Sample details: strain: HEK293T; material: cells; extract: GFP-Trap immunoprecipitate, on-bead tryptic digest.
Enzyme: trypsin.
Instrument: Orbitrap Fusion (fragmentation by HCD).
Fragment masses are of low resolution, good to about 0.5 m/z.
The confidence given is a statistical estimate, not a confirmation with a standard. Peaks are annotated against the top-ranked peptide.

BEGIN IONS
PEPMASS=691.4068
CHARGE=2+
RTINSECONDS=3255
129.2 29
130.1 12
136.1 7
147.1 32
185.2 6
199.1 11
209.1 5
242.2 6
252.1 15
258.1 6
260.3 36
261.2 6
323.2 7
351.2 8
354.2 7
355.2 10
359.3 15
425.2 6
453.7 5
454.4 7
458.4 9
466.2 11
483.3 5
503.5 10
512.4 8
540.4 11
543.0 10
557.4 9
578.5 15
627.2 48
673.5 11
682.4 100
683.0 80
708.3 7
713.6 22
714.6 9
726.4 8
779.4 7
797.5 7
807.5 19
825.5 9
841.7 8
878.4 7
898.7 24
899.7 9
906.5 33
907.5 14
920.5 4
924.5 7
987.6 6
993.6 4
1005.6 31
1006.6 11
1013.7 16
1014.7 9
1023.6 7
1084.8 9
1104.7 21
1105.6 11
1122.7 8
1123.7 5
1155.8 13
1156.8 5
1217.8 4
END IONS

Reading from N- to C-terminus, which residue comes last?
Residue: lysine (K).

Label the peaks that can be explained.
147.1 y1; 260.3 y2; 359.3 y3; 458.4 y4; 557.4 y5; 713.6 y7; 841.7 y8; 898.7 y9; 1013.7 y10; 1084.8 y11; 543.0 y11++; 1155.8 y12; 578.5 y12++; 627.2 y13++; 726.4 b8; 825.5 b9; 924.5 b10; 1023.6 b11; 512.4 b11++; 1122.7 b12; 129.2 y1-H2O; 242.2 y2-H2O; 540.4 y5-NH3; 209.1 b2-H2O; 351.2 b4-H2O; 466.2 b5-H2O; 708.3 b8-H2O; 807.5 b9-H2O; 906.5 b10-H2O; 1005.6 b11-H2O; 1104.7 b12-H2O; 1217.8 b13-H2O; 199.1 a2; 797.5 a9; 682.4 precursor-H2O++; 714.6 y7 iso1; 899.7 y9 iso1; 1014.7 y10 iso1; 1123.7 b12 iso1; 1156.8 y12 iso1

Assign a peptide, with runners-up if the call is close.
1. EPAADGKGVVVVIK	secure, 99%

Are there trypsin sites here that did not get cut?
Total missed: 1 (after K7).

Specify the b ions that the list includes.
b8, b9, b10, b11 and b12.

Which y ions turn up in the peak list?
y1, y2, y3, y4, y5, y7, y8, y9, y10, y11, y12 and y13.

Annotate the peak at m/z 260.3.
At m/z 260.3 the ion is y2, which denotes the last 2 residues (IK), charge 1+.